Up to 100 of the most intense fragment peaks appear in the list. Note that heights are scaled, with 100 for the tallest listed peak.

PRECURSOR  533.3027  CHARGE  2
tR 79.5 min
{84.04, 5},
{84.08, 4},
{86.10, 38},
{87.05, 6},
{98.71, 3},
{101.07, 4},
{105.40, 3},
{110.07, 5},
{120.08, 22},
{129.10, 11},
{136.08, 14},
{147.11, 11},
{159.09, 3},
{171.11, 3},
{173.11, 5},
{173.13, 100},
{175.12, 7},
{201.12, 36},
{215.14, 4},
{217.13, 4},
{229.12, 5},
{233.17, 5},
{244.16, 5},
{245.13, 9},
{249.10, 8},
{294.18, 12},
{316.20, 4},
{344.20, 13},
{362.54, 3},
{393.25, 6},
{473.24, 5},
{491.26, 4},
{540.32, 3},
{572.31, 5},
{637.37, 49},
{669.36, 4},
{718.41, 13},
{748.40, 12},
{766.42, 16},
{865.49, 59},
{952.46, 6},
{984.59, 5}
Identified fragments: 147.11 -> y1 | 294.18 -> y2 | 393.25 -> y3 | 540.32 -> y4 | 637.37 -> y5 | 766.42 -> y6 | 865.49 -> y7 | 201.12 -> b2 | 129.10 -> y1-H2O | 748.40 -> y6-H2O | 173.13 -> a2 | 217.13 -> internal PF-CO | 229.12 -> internal VE | 245.13 -> internal PF | 344.20 -> internal PFV | 473.24 -> internal VEPF | 491.26 -> internal PFVF | 84.04 -> imm. E-H2O | 84.08 -> imm. K-NH3 | 86.10 -> imm. L/I | 120.08 -> imm. F
Best candidate: SIVEPFVFK
Assignment confidence: 0.99
Other possibilities: none found
Modified residues: none | Monoisotopic mass: 1064.5906 Da | Precursor error: +0.2 ppm | From protein: protein disulfide-isomerase (TGME49_238040, S8GGD3) | Residues: 175-183 | Species: Toxoplasma gondii | Neutral mass: 1064.591 Da | Order taken from the database: S1-I2

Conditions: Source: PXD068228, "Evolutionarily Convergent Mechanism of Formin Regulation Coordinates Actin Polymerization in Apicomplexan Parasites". Origin (species): Toxoplasma gondii ME49. Experimental condition: strain: ME49; extract: in-gel tryptic digest. The digesting enzyme was trypsin. The mass spectrometer used for acquisition was Orbitrap Eclipse.